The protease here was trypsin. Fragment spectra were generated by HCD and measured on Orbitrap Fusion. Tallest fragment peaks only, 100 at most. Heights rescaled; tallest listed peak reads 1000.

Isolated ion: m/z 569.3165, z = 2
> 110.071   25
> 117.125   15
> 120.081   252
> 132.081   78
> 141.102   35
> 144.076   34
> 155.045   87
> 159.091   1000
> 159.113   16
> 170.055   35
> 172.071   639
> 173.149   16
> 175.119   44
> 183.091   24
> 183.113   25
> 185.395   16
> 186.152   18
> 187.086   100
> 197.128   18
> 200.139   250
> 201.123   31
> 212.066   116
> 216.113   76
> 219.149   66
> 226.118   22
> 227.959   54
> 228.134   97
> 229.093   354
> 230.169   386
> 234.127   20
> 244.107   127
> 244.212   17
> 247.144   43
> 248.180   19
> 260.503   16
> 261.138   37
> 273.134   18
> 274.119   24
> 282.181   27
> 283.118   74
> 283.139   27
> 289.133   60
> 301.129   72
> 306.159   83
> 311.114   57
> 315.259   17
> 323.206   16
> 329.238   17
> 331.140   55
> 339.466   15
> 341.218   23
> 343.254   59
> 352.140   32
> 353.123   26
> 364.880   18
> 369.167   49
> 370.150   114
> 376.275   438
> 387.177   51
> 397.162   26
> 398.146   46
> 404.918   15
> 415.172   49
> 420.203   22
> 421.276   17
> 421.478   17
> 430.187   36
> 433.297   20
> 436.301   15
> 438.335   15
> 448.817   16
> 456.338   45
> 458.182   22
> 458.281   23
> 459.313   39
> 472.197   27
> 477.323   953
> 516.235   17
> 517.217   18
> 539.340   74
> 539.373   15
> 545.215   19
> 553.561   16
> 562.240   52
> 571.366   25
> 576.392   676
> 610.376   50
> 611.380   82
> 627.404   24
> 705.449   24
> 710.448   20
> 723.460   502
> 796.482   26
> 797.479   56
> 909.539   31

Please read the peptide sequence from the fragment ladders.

The 2+ precursor ion, m/z 569.3165, has neutral mass 1136.618 Da.

y ions in order from the C-terminus, measured from water plus a proton (19.018):
y1 376.275: +357.257 = K(+229.16)
y2 477.323: +101.048 = T
y3 576.392: +99.069 = V
y4 723.460: +147.068 = F
y5 909.539: +186.079 = W
Subtract the last y ion from the whole peptide (MH+): 228.09 = a gap that fits M + P, or N + N (order open)

b series read N-terminus first; origin at a proton (1.007):
b2 172.071: +171.064 = a gap that fits G + N (order open)
b3 229.093: +57.022 = G
b4 415.172: +186.079 = W
b5 562.240: +147.068 = F
Difference between MH+ less water and the last b ion: 557.38 = an unread stretch

Together the steps give <gap 171.064>GWFVTK[TMT6plex], with each open stretch written as its mass.

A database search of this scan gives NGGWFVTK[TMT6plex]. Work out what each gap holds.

The gap of 171.064 is NG, calculated 171.064.
Whole peptide: calculated 1136.618 Da, measured 1136.618.

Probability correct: 0.99
Labelled peaks: 120.081 -> imm F; 144.076 -> a2; 155.045 -> b2-NH3; 159.091 -> imm W; 172.071 -> b2; 183.113 -> internal-VT-H2O; 201.123 -> internal-VT; 212.066 -> b3-NH3; 216.113 -> internal-GW-CO; 219.149 -> internal-FV-CO; 229.093 -> b3; 230.169 -> intact tag; 244.107 -> internal-GW; 247.144 -> internal-FV; 301.129 -> internal-GGW; 376.275 -> y1; 387.177 -> a4; 397.162 -> b4-H2O; 398.146 -> b4-NH3; 415.172 -> b4; 459.313 -> y2-H2O; 477.323 -> y2; 545.215 -> b5-NH3; 562.240 -> b5; 576.392 -> y3; 705.449 -> y4-H2O; 723.460 -> y4; 909.539 -> y5